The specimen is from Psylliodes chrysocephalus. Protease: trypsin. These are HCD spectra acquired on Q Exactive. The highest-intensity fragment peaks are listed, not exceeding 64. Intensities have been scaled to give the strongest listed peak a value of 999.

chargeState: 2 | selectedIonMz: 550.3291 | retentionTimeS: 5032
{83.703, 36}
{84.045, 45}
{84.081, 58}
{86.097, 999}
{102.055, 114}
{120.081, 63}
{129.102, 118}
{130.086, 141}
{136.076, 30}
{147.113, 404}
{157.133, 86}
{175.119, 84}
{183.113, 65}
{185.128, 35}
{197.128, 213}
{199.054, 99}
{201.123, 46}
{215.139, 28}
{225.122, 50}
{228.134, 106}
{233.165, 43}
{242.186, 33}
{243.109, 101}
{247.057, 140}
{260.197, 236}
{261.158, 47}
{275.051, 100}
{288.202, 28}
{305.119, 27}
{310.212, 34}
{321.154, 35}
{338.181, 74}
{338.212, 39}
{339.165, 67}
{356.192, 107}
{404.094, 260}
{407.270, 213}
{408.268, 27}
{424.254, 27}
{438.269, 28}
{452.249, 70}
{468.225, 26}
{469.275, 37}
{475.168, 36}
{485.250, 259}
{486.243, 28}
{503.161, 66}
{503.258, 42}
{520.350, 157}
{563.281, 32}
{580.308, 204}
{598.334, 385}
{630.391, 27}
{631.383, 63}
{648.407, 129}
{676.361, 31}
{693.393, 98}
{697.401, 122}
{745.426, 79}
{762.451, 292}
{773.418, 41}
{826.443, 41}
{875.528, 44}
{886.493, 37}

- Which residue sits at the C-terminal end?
  K, lysine.

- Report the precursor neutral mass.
  Take the m/z, subtract 1.00728, multiply what remains by 2, and you get 1098.644 Da.

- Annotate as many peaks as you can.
  y1 +K	147.113
y2 +L	260.197
y3 +F	407.270
y4 +L	520.350
y5 +Q	648.407
y6 +N	762.451
y7 +L	875.528
y7^2	438.269
b2 +(pyro)-QL	225.122
b3 +L	338.212
b4 +N	452.249
b5 +Q	580.308
b6 +L	693.393
y1-H2O	129.102
y1-NH3	130.086
y2-H2O	242.186
y5-NH3	631.383
y6-NH3	745.426
b5-NH3	563.281
b6-NH3	676.361
a1	84.045
a2	197.128
a3	310.212
a4	424.254
int LN	228.134
int LF-CO	233.165
int NQ	243.109
int LF	261.158
int LNQ	356.192
int LLNQ	469.275
int NQLF	503.258
imm(K-NH3)	84.081
imm(L/I)	86.097
imm(F)	120.081

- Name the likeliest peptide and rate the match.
  1) (pyro)-QLLNQLFLK 0.99

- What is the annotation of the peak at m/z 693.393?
  The peak at m/z 693.393 is the ion b6, which here means the first 6 residues (QLLNQL), charge 1+.